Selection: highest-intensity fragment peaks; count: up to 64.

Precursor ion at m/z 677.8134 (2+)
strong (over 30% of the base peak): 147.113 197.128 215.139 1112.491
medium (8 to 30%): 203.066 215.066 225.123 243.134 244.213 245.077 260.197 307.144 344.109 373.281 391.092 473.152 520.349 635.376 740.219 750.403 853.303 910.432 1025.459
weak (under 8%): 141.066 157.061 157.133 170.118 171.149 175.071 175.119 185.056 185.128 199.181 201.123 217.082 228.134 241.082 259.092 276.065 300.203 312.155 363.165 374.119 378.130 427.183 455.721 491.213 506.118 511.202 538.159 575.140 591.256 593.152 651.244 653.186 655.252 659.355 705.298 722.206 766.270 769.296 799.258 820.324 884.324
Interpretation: ELSDC(cam)DDFLIK
Reliability: 99%
Runners-up: n/a
Mods: carbamidomethylation on C5
Molecular formula: C58H91N13O22S
Theoretical neutral mass: 1353.6122 Da
Mass error: +0.0 ppm
Bonds covered: 9 of 10
Source protein: nucleoside-diphosphate kinase (EHI_104360, C4LZ47)
Location: 192-202
Precursor neutral mass: 1353.612 Da
Peak annotations:
215.139 a2
1112.491 y9
147.113 y1
910.432 y7
260.197 y2
750.403 y6
1025.459 y8
225.123 b2-18
243.134 b2
520.349 y4
635.376 y5
373.281 y3
391.092 int(DC(cam)D)
203.066 int(SD)
312.155 b3-18
201.123 int(LS)
175.071 int(SD-28)
378.130 int(DDF)
185.056 int(SD-18)
538.159 int(C(cam)DDF)
506.118 int(DC(cam)DD)
455.721 y7^2+
276.065 int(DC(cam))
427.183 b4-18
491.213 int(DDFL)

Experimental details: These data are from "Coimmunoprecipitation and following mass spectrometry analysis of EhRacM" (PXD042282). Taxonomy: Entamoeba histolytica HM-1:IMSS. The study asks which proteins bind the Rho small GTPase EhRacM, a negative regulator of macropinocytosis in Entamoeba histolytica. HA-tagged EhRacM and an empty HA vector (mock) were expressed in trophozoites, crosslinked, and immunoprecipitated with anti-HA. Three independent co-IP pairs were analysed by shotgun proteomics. Sample details: strain: HM-1:IMSS; material: trophozoites; genotype: empty vector (pEhEx-HA mock); treatment: DSP crosslinking; medium: BIS medium; extract: anti-HA co-immunoprecipitation eluate. Protease used: trypsin. Measurements were performed with Orbitrap Fusion Lumos as the instrument.